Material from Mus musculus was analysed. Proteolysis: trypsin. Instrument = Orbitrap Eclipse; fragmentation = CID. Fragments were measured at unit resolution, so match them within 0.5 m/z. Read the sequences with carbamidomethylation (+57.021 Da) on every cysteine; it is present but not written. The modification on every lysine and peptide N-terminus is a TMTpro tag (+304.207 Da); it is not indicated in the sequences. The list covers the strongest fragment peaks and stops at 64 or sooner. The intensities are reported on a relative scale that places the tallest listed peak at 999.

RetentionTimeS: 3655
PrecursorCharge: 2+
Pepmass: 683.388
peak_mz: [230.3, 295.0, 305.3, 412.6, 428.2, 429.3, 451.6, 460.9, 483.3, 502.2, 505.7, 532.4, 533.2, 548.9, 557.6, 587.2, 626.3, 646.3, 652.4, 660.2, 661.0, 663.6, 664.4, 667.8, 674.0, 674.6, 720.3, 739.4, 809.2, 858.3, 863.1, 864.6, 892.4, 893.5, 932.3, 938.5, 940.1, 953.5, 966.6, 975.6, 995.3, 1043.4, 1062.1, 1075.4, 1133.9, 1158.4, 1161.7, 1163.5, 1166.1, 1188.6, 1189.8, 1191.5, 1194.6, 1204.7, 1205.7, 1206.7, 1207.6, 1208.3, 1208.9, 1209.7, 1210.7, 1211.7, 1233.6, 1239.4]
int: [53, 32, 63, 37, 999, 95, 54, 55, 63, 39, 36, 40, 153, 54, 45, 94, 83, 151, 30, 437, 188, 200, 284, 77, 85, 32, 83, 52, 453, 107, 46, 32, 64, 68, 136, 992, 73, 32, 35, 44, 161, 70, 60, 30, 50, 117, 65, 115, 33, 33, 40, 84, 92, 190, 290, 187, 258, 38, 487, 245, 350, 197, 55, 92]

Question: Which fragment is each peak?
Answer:
- y(4), 428.2
- y(4) M+1, 429.3
- b(2), 533.2
- b(3), 646.3
- p-H2O++, 674.0
- y(6), 720.3
- b(4), 809.2
- y(8), 932.3
- b(5), 938.5
- b(6), 995.3
- a(8), 1163.5
- b(8), 1191.5

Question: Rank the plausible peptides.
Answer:
* T[+27.9949]VLYEGPVR, 90%

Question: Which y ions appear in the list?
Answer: y4, y6 and y8.

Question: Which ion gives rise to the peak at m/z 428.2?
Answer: Identity of m/z 428.2: y(4) - the last 4 residues (GPVR), charge 1+.

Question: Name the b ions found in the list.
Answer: b2, b3, b4, b5, b6 and b8.

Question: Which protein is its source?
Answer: Aspartate dehydrogenase domain-containing protein (Aspdh, Q9DCQ2), residues 177 to 185.